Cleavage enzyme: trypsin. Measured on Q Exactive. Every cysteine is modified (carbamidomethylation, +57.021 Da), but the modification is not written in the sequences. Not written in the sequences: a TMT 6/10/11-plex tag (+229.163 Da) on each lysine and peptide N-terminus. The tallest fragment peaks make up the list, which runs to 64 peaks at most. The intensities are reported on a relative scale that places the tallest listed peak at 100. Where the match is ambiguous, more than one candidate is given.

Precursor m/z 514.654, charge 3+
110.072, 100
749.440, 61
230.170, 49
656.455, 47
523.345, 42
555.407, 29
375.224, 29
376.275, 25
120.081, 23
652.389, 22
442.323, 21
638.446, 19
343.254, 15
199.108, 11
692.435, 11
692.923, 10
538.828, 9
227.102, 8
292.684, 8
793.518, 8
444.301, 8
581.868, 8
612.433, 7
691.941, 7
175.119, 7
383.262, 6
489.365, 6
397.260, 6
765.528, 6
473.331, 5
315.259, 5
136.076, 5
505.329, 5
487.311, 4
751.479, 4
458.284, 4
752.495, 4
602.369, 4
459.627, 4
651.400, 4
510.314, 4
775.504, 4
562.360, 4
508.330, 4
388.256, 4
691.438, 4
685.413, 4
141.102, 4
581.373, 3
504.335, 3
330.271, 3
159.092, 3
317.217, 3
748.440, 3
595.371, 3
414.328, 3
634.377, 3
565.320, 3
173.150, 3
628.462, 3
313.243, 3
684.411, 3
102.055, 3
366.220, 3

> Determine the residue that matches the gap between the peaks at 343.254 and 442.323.
Here the gap is 99.069, a match for valine (V) with its residue mass of 99.068.

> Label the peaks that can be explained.
  523.345 y2
  652.389 y3
  749.440 y4
  375.224 y4^2+
  343.254 b1
  442.323 b2
  555.407 b3
  656.455 b4
  793.518 b5
  397.260 b5^2+
  634.377 y3-H2O
  366.220 y4-H2O^2+
  638.446 b4-H2O
  775.504 b5-H2O
  388.256 b5-H2O^2+
  315.259 a1
  414.328 a2
  628.462 a4
  199.108 internal-PE-CO
  227.102 internal-PE
  487.311 internal-EK
  102.055 imm. E
  110.072 imm. H
  120.081 imm. F
  230.170 tag ion

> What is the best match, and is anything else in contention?
LVLTHPEKF, probability 99%

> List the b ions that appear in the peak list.
b1, b2, b3, b4 and b5.

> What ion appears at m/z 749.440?
m/z 749.440 is labelled y4, which refers to the last 4 residues (PEKF), charge 1+.